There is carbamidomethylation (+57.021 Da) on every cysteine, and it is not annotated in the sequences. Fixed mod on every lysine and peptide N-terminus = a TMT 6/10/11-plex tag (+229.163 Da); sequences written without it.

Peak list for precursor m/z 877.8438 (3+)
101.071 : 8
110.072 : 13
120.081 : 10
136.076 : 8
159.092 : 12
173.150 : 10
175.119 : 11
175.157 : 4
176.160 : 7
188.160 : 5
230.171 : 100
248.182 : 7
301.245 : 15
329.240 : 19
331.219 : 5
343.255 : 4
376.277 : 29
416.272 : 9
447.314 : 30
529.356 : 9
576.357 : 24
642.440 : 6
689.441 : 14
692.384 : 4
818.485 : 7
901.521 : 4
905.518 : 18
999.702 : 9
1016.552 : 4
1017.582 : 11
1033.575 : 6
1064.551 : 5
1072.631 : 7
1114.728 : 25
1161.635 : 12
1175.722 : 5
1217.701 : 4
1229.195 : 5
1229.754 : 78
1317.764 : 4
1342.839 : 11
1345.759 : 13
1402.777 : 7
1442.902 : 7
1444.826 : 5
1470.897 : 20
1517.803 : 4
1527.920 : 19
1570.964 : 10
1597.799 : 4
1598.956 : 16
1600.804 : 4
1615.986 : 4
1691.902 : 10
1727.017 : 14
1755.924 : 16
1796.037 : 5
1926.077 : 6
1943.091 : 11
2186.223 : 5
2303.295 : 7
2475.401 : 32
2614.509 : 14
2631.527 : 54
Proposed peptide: VSLLKDDLQGAQSEIEAK [confident, 99%]
Modified residues: only the fixed ones
Formula: C107[13C]12H202N25[15N]3O37
Share of listed intensity explained: 71%
Backbone bonds with an ion: 17 of 17
From protein: Sarcolemmal membrane-associated protein (SLMAP, Q14BN4)
Residues: 479-496
Species: Homo sapiens
Order not fixed by the main ion series: none
Marked peaks: 101.07 = imm Q, 230.17 = whole tag, 301.25 = a1, 329.24 = b1, 376.28 = y1, 416.27 = b2, 447.31 = y2, 529.36 = b3, 576.36 = y3, 642.44 = b4, 689.44 = y4, 818.49 = y5, 905.52 = y6, 999.70 = b5, 1016.55 = y7-NH3, 1033.58 = y7, 1114.73 = b6, 1161.64 = y9, 1229.75 = b7, 1342.84 = b8, 1402.78 = y11, 1442.90 = a9, 1470.90 = b9, 1517.80 = y12, 1527.92 = b10, 1570.96 = a11, 1598.96 = b11, 1727.02 = b12, 1796.04 = b13-H2O, 1926.08 = b14-NH3, 1943.09 = b14, 2303.30 = y17, 2631.53 = precursor

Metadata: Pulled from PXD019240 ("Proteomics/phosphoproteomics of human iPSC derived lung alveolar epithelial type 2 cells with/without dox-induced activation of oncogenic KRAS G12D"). The sample is from Homo sapiens. Sample conditions: strain: iPSC line with NKX2-1 GFP and SFTPC tdTomato reporters; material: iPSC-derived alveolar epithelial type 2 cells; genotype: doxycycline-inducible KRAS G12D in AAVS1; extract: whole proteome; tmt mix: doxycycline vs vehicle. The digesting enzyme was trypsin. Spectrometer: Q Exactive HF-X. Fragment m/z values are singly charged equivalents where a charge could be assigned, and as recorded otherwise.